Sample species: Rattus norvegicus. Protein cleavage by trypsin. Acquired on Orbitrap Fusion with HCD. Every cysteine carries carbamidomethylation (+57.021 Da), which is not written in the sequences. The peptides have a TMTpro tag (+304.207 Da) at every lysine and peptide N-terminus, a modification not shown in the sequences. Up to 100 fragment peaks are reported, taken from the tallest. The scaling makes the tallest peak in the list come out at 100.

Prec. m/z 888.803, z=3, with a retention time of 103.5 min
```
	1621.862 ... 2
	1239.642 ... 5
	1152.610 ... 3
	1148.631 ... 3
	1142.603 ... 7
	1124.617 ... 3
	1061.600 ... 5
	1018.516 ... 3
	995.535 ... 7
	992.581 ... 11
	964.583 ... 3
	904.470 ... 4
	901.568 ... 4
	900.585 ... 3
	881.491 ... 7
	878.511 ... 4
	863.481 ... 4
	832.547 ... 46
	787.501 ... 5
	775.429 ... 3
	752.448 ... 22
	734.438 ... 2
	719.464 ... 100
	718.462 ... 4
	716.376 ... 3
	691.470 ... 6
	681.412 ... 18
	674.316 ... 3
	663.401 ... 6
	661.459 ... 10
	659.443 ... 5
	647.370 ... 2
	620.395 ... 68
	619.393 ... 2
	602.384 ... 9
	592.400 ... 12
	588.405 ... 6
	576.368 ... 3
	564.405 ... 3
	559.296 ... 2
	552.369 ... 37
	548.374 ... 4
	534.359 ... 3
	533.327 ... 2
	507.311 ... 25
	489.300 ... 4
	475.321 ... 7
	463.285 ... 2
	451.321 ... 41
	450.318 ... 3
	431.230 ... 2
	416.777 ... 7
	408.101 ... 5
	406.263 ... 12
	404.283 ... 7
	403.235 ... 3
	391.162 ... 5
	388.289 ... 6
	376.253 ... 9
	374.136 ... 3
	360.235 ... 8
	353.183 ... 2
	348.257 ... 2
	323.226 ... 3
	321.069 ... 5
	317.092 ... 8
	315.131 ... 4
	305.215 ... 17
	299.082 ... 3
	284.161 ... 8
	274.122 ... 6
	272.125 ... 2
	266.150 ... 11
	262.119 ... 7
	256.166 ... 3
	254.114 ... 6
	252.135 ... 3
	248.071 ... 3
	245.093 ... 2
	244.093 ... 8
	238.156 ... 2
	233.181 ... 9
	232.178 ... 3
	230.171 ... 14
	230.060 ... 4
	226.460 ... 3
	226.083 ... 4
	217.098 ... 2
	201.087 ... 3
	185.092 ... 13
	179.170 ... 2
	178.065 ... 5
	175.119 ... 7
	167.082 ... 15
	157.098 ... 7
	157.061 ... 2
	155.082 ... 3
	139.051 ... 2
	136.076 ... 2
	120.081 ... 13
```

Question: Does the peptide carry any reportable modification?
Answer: None to report.

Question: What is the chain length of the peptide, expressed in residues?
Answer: 18 residues in total.

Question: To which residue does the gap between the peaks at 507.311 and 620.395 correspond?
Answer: That is a gap of 113.084, so it matches leucine or isoleucine (L/I) (residue mass 113.084).

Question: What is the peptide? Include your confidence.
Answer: {"TTIVICCSPSVFNEAETK": 0.99}

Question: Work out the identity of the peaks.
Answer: {"120.081": "imm(F)", "157.098": "internal-SP-CO", "167.082": "internal-SP-H2O", "185.092": "internal-SP", "201.087": "internal-EA", "226.083": "internal-NE-H2O", "230.060": "internal-CS-H2O", "244.093": "internal-NE", "248.071": "internal-CS", "254.114": "internal-SPS-H2O", "262.119": "internal-FN", "266.150": "internal-PSV-H2O", "272.125": "internal-SPS", "274.122": "internal-IC", "284.161": "internal-PSV", "305.215": "cleaved tag", "315.131": "internal-NEA", "321.069": "internal-CC", "391.162": "internal-FNE", "406.263": "b1", "408.101": "internal-CCS", "431.230": "internal-PSVF", "451.321": "y1", "489.300": "b2-H2O", "507.311": "b2", "534.359": "y2-H2O", "552.369": "y2", "592.400": "a3", "602.384": "b3-H2O", "620.395": "b3", "663.401": "y3-H2O", "674.316": "internal-PSVFNE", "681.412": "y3", "691.470": "a4", "719.464": "b4", "734.438": "y4-H2O", "752.448": "y4", "832.547": "b5", "863.481": "y5-H2O", "881.491": "y5", "964.583": "a6", "992.581": "b6", "995.535": "y6", "1124.617": "a7", "1142.603": "y7", "1152.610": "b7", "1239.642": "b8"}

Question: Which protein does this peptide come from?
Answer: Kinesin heavy chain isoform 5C (Kif5c, P56536), residues 298 to 315.

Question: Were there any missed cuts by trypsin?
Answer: None.

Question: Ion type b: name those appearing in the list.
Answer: b1, b2, b3, b4, b5, b6, b7 and b8.